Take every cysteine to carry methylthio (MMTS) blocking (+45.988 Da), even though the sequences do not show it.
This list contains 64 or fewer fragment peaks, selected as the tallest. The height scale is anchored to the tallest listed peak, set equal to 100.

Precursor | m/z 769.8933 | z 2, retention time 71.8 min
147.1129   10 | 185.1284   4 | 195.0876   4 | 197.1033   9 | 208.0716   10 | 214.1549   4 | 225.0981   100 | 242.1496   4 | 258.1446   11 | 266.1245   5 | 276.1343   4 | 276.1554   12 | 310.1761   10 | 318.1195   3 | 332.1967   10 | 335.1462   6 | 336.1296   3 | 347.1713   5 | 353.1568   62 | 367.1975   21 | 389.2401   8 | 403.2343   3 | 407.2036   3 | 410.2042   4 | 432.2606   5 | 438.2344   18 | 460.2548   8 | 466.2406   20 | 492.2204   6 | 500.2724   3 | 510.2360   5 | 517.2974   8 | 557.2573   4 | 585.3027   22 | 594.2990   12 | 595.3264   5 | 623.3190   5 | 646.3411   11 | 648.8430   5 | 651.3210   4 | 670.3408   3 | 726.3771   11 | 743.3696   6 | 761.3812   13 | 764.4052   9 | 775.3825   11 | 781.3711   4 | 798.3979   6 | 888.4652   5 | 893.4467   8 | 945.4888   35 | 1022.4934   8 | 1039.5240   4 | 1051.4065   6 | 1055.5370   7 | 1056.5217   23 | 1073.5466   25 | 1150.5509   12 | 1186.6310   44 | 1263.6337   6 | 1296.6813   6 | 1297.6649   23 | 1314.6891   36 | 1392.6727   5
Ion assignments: 147.1129 y1 +K, 276.1554 y2 +E, 389.2401 y3 +I, 517.2974 y4 +Q, 646.3411 y5 +E, 775.3825 y6 +E, 888.4652 y7 +L, 945.4888 y8 +G, 1073.5466 y9 +Q, 1186.6310 y10 +I, 1314.6891 y11 +Q, 726.3771 y12²⁺ +H, 225.0981 b2 +SH, 353.1568 b3 +Q, 466.2406 b4 +I, 594.2990 b5 +Q, 651.3210 b6 +G, 764.4052 b7 +L, 893.4467 b8 +E, 1022.4934 b9 +E, 1150.5509 b10 +Q, 1263.6337 b11 +I, 1392.6727 b12 +E, 258.1446 y2-H2O, 500.2724 y4-NH3, 1055.5370 y9-H2O, 1056.5217 y9-NH3, 585.3027 y10-NH3²⁺, 1296.6813 y11-H2O, 1297.6649 y11-NH3, 648.8430 y11-H2O²⁺, 335.1462 b3-H2O, 336.1296 b3-NH3, 623.3190 b11-H2O²⁺, 197.1033 a2, 761.3812 precursor-NH3²⁺, 214.1549 int. QI-CO, 242.1496 int. QI, 266.1245 int. HQ
Call: SHQIQGLEEQIEK (very strong, 99%)
Modifications: none | Chemical formula: C65H107N19O24 | Theoretical neutral mass: 1537.7736 Da | Error: -1.0 ppm | Share of listed intensity explained: 79% | Bond coverage: 12 of 12 | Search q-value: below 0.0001 | Species: Mus musculus | Neutral mass: 1537.772 Da | Residues whose order the peaks leave open: none

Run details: The sample was taken from Mus musculus. Conditions of this sample: strain: TSGFP trophoblast stem cell line; material: trophoblast stem cells; genotype: Tbl1x-3xFlag overexpression; treatment: PD0325901; dose: 3 µM; extract: anti-FLAG co-immunoprecipitation of nuclear extract, on-bead digest; method: Orbitrap Fusion Lumos. Peptides were produced with trypsin as the protease. Fragment ions were generated by HCD.